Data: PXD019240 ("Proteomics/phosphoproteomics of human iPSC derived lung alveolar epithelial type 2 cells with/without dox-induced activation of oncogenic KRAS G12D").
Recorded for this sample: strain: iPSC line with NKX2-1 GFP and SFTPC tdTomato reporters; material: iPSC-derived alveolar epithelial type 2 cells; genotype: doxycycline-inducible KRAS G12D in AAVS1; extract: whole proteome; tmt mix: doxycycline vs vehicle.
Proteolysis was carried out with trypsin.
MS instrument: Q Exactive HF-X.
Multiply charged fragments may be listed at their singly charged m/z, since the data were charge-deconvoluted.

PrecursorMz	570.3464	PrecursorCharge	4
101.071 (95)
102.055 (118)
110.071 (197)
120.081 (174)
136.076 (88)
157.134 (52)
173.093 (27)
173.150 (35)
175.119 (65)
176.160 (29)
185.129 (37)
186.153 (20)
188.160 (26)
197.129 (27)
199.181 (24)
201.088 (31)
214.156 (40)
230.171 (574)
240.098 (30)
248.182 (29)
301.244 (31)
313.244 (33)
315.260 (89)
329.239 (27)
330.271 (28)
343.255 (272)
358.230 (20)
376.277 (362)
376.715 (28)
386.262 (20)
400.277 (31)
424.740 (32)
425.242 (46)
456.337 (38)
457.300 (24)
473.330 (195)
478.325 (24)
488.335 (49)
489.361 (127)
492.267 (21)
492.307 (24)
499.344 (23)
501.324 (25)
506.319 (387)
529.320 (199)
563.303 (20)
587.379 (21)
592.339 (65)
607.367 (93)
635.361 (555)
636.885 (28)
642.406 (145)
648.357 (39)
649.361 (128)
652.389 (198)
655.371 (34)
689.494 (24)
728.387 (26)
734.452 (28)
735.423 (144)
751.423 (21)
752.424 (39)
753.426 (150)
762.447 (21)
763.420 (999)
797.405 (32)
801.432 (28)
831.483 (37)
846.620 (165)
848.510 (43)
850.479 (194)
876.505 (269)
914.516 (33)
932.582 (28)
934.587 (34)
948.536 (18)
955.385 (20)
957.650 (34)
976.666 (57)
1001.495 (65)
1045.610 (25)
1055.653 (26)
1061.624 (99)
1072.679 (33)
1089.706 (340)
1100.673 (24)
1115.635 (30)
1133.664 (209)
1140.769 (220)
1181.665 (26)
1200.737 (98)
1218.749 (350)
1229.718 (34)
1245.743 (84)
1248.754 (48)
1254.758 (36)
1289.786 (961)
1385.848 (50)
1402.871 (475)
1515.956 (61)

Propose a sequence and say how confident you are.
[+229.1629]-LYEQILAENEK[+229.1629]LK[+229.1629]
Certainty: almost certain
Other contenders: nothing close

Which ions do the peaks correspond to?
Imm-Q = 101.071, Imm-E = 102.055, Imm-Y = 136.076, internal-LA-CO = 157.134, internal-AE-CO = 173.093, internal-LA = 185.129, internal-AE = 201.088, whole tag = 230.171, a1 = 315.260, b1 = 343.255, y1 = 376.277, a2 = 478.325, y4 2+ = 488.335, y2 = 489.361, b2 = 506.319, a3 = 607.367, b3 = 635.361, y7-NH3 2+ = 636.885, a4 = 735.423, b4 = 763.420, y3 = 846.620, a5 = 848.510, b5 = 876.505, y4-H2O = 957.650, y5-NH3 = 1072.679, y5 = 1089.706, y6-H2O = 1200.737, y6 = 1218.749, y7 = 1289.786, y8-NH3 = 1385.848, y8 = 1402.871, y9 = 1515.956

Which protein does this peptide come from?
Protein phosphatase 1 regulatory subunit 12A (PPP1R12A, O14974), residues 935 to 947.

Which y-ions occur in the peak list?
y1, y2, y3, y4, y5, y6, y7, y8 and y9.

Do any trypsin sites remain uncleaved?
Count: 1. Location: after K11.

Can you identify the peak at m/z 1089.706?
The identity of the m/z 1089.706 peak is y5: the last 5 residues (NEKLK), charge 1+.